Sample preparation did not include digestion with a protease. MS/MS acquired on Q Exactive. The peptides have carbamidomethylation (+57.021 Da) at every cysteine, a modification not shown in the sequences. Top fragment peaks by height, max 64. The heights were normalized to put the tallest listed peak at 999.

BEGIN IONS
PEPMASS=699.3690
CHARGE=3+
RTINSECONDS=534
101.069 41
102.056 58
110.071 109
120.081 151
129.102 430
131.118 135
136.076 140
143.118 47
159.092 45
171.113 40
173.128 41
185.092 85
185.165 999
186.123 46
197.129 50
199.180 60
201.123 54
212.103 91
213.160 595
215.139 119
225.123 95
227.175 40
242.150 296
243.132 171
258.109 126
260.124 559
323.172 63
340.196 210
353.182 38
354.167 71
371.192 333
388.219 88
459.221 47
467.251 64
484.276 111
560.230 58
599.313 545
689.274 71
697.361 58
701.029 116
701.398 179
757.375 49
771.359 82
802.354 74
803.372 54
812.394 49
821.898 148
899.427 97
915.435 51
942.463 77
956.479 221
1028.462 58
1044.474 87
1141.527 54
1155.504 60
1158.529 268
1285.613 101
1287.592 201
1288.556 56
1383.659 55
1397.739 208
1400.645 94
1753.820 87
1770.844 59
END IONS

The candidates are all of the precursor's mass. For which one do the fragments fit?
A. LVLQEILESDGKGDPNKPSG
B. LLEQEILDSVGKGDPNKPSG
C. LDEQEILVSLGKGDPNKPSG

A

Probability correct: 99%
Ion assignments: 260.124 = y3 +PSG; 388.219 = y4 +K; 599.313 = y6 +PN; 771.359 = y8 +GD; 956.479 = y10 +GK; 1158.529 = y12 +SD; 1287.592 = y13 +E; 1400.645 = y14 +L; 757.375 = y15^2+ +I; 821.898 = y16^2+ +E; 1770.844 = y17 +Q; 942.463 = y18^2+ +L; 213.160 = b2 +LV; 371.192 = y4-17; 1753.820 = y17-17; 185.165 = a2; 185.092 = internal-PS; 186.123 = internal-GK; 199.180 = internal-IL-28; 212.103 = internal-PN; 215.139 = internal-EI-28; 225.123 = internal-EI-18; 227.175 = internal-IL; 242.150 = internal-LQ; 243.132 = internal-EI; 258.109 = internal-QE; 340.196 = internal-PNK; 484.276 = internal-LQEI; 102.056 = imm. E